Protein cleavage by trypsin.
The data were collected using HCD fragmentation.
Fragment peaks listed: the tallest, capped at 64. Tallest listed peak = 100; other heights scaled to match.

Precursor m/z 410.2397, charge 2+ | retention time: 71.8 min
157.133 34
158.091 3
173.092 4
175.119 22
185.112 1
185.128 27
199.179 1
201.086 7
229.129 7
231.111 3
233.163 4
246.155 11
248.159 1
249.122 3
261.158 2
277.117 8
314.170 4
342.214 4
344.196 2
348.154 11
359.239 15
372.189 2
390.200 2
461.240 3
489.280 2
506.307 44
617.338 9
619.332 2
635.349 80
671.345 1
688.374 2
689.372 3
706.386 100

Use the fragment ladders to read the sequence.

For precursor m/z 410.2397 and charge 2+: neutral mass 818.465 Da.

In the y series, reading runs from the C-terminus and begins at water plus a proton (19.018):
y1 175.119: +156.101 = R
y2 246.155: +71.036 = A
y3 359.239: +113.084 = L/I
y4 506.307: +147.068 = F
y5 635.349: +129.042 = E
y6 706.386: +71.037 = A
Intact peptide (MH+) less the final y ion: 113.09 = L/I

The b series goes from the N-terminus, and its starting value is a proton (1.007):
b2 185.128: +184.121 = a gap, perhaps A + L/I
b3 314.170: +129.042 = E
b4 461.240: +147.070 = F
How far from the last b ion to MH+ minus water? 340.22 = a gap that this step does not resolve

IAEFIAR is the matched peptide, and its calculated mass is 818.465 Da. The masses do not tell L from I, so that choice is not read from the ladders.

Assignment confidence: confident, 99%
Fragment annotation: 175.119 = y1, 246.155 = y2, 359.239 = y3, 506.307 = y4, 635.349 = y5, 706.386 = y6, 185.128 = b2, 314.170 = b3, 461.240 = b4, 158.091 = y1-NH3, 229.129 = y2-NH3, 342.214 = y3-NH3, 489.280 = y4-NH3, 617.338 = y5-H2O, 688.374 = y6-H2O, 157.133 = a2, 173.092 = int. AE-CO, 201.086 = int. AE, 233.163 = int. FI-CO, 249.122 = int. EF-CO, 261.158 = int. FI, 277.117 = int. EF, 348.154 = int. AEF, 372.189 = int. EFI-H2O, 390.200 = int. EFI